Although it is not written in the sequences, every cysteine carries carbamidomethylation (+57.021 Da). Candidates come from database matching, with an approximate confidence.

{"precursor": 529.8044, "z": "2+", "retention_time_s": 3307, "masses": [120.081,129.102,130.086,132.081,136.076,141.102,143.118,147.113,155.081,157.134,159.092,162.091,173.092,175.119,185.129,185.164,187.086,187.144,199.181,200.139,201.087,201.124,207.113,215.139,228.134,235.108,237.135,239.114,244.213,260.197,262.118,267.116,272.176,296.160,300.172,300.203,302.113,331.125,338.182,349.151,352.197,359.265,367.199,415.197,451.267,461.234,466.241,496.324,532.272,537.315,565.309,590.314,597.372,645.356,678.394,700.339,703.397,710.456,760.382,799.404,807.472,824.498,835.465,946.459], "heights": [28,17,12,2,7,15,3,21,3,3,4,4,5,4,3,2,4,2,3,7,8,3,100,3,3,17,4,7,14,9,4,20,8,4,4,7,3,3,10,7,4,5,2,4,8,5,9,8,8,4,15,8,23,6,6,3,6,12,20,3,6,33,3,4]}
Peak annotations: 147.113: y1; 260.197: y2; 359.265: y3; 496.324: y4; 597.372: y5; 710.456: y6; 824.498: y7; 235.108: b2; 349.151: b3; 700.339: b6; 799.404: b7; 129.102: y1-H2O; 130.086: y1-NH3; 807.472: y7-NH3; 207.113: a2; 187.144: int(IT-CO); 200.139: int(NI-CO); 215.139: int(IT); 228.134: int(NI); 237.135: int(HV); 239.114: int(TH); 262.118: int(FN); 338.182: int(THV); 352.197: int(ITH); 451.267: int(ITHV); 466.241: int(NITH); 120.081: Imm-F
Interpretation: SFNITHVLK (0.99)
Chemical formula: C49H79N13O13
Share of listed intensity explained: 62%
Cleavages seen: 7 of 8
Protein match: Glutamate synthase beta subunit, putative (EHI_110520, C4LUA1)
Residues: 3-11
Species: Entamoeba histolytica
Observed mass: 1057.594 Da
Residues the ladder does not order: S1-F2
Probable co-eluting peptide: LWDIAGQEK [z=2] - 300.172: b2; 415.197: b3; 461.234: y4; 532.272: y5; 645.356: y6; 760.382: y7; 946.459: y8

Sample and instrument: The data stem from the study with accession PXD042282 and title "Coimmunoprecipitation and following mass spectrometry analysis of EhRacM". Material from Entamoeba histolytica HM-1:IMSS was analysed. Recorded for this sample: strain: HM-1:IMSS; material: trophozoites; genotype: HA-EhRacM overexpression; treatment: DSP crosslinking; medium: BIS medium; extract: anti-HA co-immunoprecipitation eluate. Proteins were cut into peptides with trypsin. Instrument | Orbitrap Fusion Lumos.